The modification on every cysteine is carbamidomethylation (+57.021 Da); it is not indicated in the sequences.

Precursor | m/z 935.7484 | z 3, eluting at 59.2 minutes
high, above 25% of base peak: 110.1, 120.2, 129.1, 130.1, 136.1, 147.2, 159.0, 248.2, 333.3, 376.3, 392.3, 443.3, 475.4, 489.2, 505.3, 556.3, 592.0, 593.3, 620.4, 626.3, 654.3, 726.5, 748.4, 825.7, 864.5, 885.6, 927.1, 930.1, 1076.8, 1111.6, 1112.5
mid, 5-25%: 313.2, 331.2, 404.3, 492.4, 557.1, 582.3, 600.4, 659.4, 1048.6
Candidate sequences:
1. GGSEWHGSWNTYFNAPEHKDEGATK, 0.99
Modified residues: none | Intensity explained: 63% | Cleavages seen: 12 of 24 | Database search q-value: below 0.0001 | Precursor neutral mass: 2804.223 Da
Peaks accounted for:
136.1  imm Y
1111.6  y10
159.0  imm W
147.2  y1
556.3  y10 2+
505.3  y5
592.0  y11 2+
120.2  imm F
129.1  y1-H2O
110.1  imm H
248.2  y2
748.4  y7
654.3  b6
443.3  y8 2+
885.6  y8
930.1  precursor-H2O 3+
1112.5  y10 isotope
376.3  y4
620.4  y6
1076.8  y19 2+
825.7  y21 3+
600.4  b11 2+
313.2  b4-H2O
331.2  b4

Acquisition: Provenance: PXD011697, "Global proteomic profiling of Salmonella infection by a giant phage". The biological source of the sample is Salmonella phage SPN3US. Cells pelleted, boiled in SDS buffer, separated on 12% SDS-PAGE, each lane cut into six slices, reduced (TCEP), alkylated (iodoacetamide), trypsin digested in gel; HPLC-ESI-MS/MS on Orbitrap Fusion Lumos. Recorded for this sample: material: cells; medium: M9CA medium with glucose. Proteins were digested with trypsin. Run on Orbitrap Fusion Lumos. Low-resolution MS/MS; allow 0.5 m/z on fragment masses.